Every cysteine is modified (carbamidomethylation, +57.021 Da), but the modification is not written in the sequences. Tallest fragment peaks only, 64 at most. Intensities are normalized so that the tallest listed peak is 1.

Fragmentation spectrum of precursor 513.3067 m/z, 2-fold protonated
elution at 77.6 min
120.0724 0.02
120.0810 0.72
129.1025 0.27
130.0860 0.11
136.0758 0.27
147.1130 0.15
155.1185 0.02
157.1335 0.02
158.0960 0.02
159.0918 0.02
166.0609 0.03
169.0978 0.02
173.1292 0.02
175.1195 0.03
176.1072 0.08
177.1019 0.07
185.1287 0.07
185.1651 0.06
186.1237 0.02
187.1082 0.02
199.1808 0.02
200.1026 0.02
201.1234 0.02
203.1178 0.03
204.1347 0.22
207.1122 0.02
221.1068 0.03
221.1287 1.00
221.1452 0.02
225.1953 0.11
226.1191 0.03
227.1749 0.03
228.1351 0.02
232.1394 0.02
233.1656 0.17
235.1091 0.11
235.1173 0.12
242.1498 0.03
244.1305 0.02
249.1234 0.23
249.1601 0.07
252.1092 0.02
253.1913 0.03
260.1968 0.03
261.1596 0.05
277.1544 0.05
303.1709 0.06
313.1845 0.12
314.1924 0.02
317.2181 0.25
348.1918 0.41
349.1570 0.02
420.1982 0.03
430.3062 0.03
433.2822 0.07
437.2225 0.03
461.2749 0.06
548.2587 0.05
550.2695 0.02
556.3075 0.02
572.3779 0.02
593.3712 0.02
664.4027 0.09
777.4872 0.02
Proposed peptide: TFLAYIIGK
Certainty: 99%
Modifications: none | Formula: C51H80N10O12 | Calculated monoisotopic mass: 1024.5957 Da | Mass error: +3.0 ppm | Cleavages seen: 7 of 8 | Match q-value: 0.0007 | Protein match: HD domain-containing protein (TDE_1299, Q73N57) | Residues: 39-47 | Organism: Treponema denticola | Order not fixed by the main ion series: T1-F2
Peak labels:
- a2, 221.1287
- imm. F, 120.0810
- internal-LAY, 348.1918
- imm. Y, 136.0758
- y1-18, 129.1025
- y3, 317.2181
- b2, 249.1234
- y2, 204.1347
- internal-FL-28, 233.1656
- y1, 147.1130
- internal-AY, 235.1091
- y1-17, 130.0860
- y6, 664.4027
- internal-YI-28, 249.1601
- internal-LA, 185.1287
- internal-LAYI, 461.2749
- internal-YI, 277.1544
- internal-FL, 261.1596
- y4, 430.3062
- internal-II, 227.1749
- y2-17, 187.1082
- internal-AY-28, 207.1122
- internal-II-28, 199.1808
- y7, 777.4872
- internal-LA-28, 157.1335
- y5, 593.3712
- y2-18, 186.1237

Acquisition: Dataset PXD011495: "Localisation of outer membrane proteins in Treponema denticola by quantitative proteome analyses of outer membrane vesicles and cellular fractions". This sample is of Treponema denticola ATCC 35405 origin. Conditions of this sample: strain: ATCC 35405. The proteins underwent trypsin digestion. MS/MS on Q Exactive, fragmentation by HCD.